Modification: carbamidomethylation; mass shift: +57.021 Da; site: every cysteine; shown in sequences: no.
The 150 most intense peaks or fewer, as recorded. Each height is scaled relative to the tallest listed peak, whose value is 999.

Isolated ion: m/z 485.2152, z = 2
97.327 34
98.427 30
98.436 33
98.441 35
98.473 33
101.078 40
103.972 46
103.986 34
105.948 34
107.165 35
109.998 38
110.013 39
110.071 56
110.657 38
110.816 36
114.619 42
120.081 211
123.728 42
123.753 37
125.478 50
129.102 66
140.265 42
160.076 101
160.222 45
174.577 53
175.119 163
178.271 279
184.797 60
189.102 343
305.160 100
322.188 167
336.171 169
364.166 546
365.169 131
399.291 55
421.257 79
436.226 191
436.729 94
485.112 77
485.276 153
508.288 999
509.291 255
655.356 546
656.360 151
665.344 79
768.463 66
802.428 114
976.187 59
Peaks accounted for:
ion	m/z
y1	175.119
y2	322.188
y3	421.257
y4	508.288
y5	655.356
y6	802.428
y2-17	305.160
b3-98	364.166
parent-98(2+)	436.226
imm(F)	120.081
b3-98 M+1	365.169
parent-98(2+) M+1	436.729
y4 M+1	509.291
y5 M+1	656.360
Rank 1: S(+79.97)FFSVFR (very strong, 99%)
Calculated mass: 968.4157 Da
Precursor mass error: +0.1 ppm
Order taken from the database: none

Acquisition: Species in the dataset: Saccharomyces cerevisiae and Homo sapiens. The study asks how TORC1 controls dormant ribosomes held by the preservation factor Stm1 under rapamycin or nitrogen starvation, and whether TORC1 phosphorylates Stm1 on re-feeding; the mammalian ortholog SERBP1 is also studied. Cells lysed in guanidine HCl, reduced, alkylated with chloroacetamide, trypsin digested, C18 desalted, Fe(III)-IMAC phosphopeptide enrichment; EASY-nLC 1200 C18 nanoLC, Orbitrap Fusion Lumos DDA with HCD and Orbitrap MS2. Mass spectrometer used: Orbitrap Fusion Lumos.